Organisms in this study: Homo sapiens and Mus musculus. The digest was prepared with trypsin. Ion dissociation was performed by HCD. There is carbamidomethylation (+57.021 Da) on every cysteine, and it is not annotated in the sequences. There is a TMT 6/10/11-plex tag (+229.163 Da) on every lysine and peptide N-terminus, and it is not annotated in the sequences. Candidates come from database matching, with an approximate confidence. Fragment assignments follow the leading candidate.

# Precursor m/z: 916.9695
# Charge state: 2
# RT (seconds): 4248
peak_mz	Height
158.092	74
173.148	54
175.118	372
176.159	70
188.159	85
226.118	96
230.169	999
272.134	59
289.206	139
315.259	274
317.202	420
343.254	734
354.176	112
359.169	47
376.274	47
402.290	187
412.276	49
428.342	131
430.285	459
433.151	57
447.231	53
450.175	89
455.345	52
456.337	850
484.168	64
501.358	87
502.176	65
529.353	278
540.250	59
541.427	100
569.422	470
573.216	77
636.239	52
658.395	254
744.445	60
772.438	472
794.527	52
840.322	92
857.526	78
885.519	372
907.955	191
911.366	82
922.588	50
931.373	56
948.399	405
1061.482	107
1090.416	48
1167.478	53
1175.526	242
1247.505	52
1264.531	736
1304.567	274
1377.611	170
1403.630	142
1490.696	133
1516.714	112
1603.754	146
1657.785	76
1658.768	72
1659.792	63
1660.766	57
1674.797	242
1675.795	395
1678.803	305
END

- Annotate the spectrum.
  y1-NH3 at 158.09 | y1 at 175.12 | whole tag at 230.17 | y2-H2O at 272.13 | a1 at 315.26 | b1 at 343.25 | internal PQQ at 354.18 | a2 at 428.34 | y3-NH3 at 433.15 | y3 at 450.18 | b2 at 456.34 | a3 at 541.43 | b3 at 569.42 | y5 at 636.24 | b5 at 794.53 | y7 at 840.32 | y8 at 911.37 | b6 at 922.59 | y10 at 1167.48 | y11-NH3 at 1247.51 | y11 at 1264.53 | y12 at 1377.61 | y13 at 1490.70

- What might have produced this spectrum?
  1. LLLPQQAGFGECDR: 90%

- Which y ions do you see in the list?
  y1, y3, y5, y7, y8, y10, y11, y12 and y13.

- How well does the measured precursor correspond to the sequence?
  The calculated m/z equals 916.9800; accordingly, the error equals -11.4 ppm.

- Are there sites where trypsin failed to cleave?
  No.

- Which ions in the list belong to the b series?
  b1, b2, b3, b5 and b6.